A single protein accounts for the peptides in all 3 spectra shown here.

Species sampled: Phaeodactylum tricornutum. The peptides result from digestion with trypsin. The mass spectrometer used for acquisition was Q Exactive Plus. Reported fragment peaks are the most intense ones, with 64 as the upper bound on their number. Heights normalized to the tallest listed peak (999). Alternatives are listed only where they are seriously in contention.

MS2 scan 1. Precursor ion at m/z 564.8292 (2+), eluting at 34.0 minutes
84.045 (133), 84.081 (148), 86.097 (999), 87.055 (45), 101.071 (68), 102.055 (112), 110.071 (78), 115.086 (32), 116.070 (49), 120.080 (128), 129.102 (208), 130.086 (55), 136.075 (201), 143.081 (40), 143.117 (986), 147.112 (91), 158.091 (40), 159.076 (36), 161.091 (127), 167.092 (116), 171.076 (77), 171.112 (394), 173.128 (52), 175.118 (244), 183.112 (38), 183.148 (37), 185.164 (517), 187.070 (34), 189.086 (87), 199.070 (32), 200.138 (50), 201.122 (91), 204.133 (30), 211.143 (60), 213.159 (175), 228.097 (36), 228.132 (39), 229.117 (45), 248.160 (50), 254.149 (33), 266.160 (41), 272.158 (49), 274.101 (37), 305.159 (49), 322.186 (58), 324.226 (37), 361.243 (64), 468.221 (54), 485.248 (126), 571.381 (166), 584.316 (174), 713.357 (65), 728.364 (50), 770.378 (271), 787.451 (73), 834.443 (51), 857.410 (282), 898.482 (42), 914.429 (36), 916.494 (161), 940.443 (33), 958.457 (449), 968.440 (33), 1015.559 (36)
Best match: IVESEPLLTK (confidence 0.99)
Peak labels: E-H2O immonium 84.045, K-NH3 immonium 84.081, L/I immonium 86.097, E immonium 102.055, y1-H2O 129.102, y1-NH3 130.086, y1 147.112, a2 185.164, b2 213.159, y2 248.160, int PLL 324.226, y3 361.243, y5 571.381, y7 787.451, y8-H2O 898.482, y8 916.494, y9 1015.559

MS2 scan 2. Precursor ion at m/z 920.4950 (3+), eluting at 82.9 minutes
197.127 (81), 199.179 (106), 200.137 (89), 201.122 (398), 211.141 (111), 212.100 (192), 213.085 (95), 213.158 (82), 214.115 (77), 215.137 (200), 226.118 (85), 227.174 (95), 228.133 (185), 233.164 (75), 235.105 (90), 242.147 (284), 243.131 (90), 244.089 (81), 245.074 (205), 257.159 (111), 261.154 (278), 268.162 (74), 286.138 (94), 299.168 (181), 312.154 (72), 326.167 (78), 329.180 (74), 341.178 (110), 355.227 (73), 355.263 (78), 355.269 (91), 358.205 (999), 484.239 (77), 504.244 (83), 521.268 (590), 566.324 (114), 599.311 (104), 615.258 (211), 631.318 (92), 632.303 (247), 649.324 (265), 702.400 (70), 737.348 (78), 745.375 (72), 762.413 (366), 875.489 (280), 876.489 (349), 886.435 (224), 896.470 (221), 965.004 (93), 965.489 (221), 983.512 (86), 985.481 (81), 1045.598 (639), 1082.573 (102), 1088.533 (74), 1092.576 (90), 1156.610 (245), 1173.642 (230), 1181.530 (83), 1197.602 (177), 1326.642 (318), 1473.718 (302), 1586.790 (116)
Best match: KIINNPSESVDEFIQGLLLQYPNK (confidence 0.99)
Peak labels: int II-CO 199.179, int IN-CO 200.137, int NP 212.100, int II 227.174, int IN 228.133, int IQ 242.147, int DE 245.074, y2 261.154, int IQG 299.168, y3-NH3 341.178, b3 355.269, y3 358.205, y4-NH3 504.244, y4 521.268, b5-NH3 566.324, b11 2+ 599.311, int PSESVD 615.258, y5-NH3 632.303, y5 649.324, b13 2+ 737.348, y6-NH3 745.375, y6 762.413, y7 875.489, b16 2+ 886.435, b8 896.470, b9-H2O 965.489, b9 983.512, y9 1045.598, b10 1082.573, y10-NH3 1156.610, y10 1173.642, b11 1197.602, b12 1326.642, b13 1473.718, b14 1586.790

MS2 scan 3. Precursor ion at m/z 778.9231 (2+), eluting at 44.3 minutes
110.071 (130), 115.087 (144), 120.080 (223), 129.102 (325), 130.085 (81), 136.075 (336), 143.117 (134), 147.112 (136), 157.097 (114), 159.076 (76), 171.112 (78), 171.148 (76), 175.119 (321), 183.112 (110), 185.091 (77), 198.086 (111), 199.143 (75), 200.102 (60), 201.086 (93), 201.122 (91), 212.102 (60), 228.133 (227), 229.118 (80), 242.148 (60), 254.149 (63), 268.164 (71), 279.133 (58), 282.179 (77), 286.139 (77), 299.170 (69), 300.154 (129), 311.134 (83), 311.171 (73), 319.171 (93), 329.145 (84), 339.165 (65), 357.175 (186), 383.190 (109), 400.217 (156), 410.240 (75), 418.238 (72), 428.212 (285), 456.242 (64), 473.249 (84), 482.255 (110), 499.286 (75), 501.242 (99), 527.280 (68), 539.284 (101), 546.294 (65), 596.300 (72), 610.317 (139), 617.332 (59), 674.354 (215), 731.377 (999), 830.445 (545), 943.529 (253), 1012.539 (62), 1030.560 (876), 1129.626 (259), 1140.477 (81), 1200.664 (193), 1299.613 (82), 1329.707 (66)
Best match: AGVEAVSLVGGAQVGSR (confidence 0.99)
Peak labels: int GV-CO 129.102, int AV-CO 143.117, int GV 157.097, int AV 171.112, y1 175.119, int SL-H2O 183.112, int AQ 200.102, int EA 201.086, int SL 201.122, b3 228.133, int VE 229.118, int GVE 286.139, int AQV 299.170, int VEA 300.154, y3 319.171, b4-H2O 339.165, b4 357.175, a5 400.217, y4 418.238, b5 428.212, a6 499.286, b6 527.280, y5 546.294, b7-H2O 596.300, y6 617.332, y7 674.354, y8 731.377, y9 830.445, y10 943.529, y11-H2O 1012.539, y11 1030.560, y12 1129.626, y13 1200.664, y14 1329.707

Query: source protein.
2-phosphoglycerate dehydratase (PHATRDRAFT_42962, B7FQ57).

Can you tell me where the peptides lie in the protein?
KIINNPSESVDEFIQGLLLQYPNK (2-25), IVESEPLLTK (402-411), AGVEAVSLVGGAQVGSR (497-513).

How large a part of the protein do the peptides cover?
That is 51 of 577 residues, so 9%.